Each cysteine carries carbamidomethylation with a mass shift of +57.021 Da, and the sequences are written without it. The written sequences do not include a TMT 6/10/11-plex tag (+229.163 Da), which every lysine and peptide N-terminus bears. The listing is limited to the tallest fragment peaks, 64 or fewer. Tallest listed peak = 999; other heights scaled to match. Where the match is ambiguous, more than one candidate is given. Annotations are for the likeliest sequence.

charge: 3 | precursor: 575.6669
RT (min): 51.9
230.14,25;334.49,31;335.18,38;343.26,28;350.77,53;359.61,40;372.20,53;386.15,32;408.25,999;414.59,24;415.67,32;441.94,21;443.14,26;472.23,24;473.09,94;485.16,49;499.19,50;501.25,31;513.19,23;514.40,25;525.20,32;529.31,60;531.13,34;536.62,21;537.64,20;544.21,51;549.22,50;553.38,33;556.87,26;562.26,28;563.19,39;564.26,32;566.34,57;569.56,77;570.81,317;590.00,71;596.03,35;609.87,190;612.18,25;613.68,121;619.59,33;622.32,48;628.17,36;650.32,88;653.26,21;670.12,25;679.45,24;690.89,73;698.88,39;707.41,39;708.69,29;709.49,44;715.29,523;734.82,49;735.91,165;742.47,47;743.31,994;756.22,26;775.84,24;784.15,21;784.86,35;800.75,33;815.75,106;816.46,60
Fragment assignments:
386.15  y4
499.19  y5
628.17  y6
756.22  y7
743.31  b4
613.68  b8++
715.29  a4
Proposed peptides: {"VREELIQELGPGR": "98%"}
Molecular formula: C72[13C]4H130N21[15N]O23
Calculated mass: 1723.9784 Da
Precursor mass error: +0.3 ppm
Bond coverage: 5 of 12
Protein: Cytochrome P450 2S1 (Cyp2s1, Q9DBX6)
Residues: 329-341

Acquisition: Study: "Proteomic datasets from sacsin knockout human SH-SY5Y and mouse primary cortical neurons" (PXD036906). The biological source of the sample is Mus musculus. Digestion of the proteins employed trypsin. Frag. method: CID. Expect fragment mass errors of up to 0.5 m/z.